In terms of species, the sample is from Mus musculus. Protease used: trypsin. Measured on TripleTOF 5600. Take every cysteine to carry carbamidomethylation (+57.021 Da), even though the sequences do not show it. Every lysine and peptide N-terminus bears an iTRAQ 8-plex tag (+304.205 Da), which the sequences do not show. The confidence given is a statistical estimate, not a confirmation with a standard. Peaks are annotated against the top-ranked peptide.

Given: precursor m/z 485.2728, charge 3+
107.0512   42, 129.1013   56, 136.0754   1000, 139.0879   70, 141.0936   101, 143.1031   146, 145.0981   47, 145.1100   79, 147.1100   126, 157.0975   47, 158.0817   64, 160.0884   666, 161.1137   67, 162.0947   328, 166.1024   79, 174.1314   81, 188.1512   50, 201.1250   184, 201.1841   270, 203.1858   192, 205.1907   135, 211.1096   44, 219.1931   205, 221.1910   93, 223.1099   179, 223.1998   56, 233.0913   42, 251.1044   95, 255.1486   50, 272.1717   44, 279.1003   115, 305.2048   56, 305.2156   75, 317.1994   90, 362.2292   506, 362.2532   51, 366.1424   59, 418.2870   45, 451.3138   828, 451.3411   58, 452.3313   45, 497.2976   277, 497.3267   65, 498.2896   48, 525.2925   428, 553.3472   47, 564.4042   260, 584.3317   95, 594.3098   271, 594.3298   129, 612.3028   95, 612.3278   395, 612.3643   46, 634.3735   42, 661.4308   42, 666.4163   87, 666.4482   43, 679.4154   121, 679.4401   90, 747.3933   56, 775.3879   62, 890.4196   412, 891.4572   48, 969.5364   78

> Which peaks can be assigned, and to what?
y(1) (451.3138), y(2) (564.4042), y(3) (679.4401), b(1) (362.2292), b(2) (525.2925), b(3) (612.3278), b(4) (775.3879), b(5) (890.4196), y(3)-H2O (661.4308), b(3)-H2O (594.3098), a(2) (497.2976), a(3) (584.3317), a(4) (747.3933), imm. Y (136.0754)

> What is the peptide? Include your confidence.
GYSYDLK
Conf.: very high
Lower-ranked matches: n/a

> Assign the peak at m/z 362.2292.
The m/z 362.2292 peak is b(1), meaning the first residue (G), charge 1+.

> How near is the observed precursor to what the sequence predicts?
Taking 485.2764 as the calculated m/z, the error equals -7.4 ppm.

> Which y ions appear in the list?
y1, y2 and y3.